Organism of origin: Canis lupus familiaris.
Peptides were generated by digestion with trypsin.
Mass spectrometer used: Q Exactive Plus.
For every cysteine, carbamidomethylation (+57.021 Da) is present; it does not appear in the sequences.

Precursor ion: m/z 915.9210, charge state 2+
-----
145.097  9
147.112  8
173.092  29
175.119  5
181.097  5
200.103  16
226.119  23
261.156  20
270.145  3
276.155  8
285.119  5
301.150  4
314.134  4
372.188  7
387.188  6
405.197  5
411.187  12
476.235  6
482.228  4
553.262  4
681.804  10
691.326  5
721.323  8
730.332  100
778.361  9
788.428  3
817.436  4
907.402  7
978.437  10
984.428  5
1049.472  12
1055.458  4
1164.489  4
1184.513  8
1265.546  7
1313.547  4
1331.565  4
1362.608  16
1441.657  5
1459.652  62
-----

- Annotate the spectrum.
  147.112 [y(1)], 276.155 [y(2)], 405.197 [y(3)], 476.235 [y(4)], 691.326 [y(6)], 778.361 [y(7)], 907.402 [y(8)], 978.437 [y(9)], 1049.472 [y(10)], 1265.546 [y(12)], 1362.608 [y(13)], 681.804 [y(13)++], 1459.652 [y(14)], 730.332 [y(14)++], 173.092 [b(2)], 372.188 [b(4)], 387.188 [y(3)-H2O], 1441.657 [y(14)-H2O], 721.323 [y(14)-H2O++], 226.119 [b(3)-H2O], 145.097 [a(2)], 200.103 [internal AQ], 301.150 [internal TAQ], 314.134 [internal PTD], 411.187 [internal PPTD], 482.228 [internal PPTDA], 553.262 [internal PPTDAA]

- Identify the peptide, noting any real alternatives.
  #1 ATAQPPTDAAESSQAEEK - firm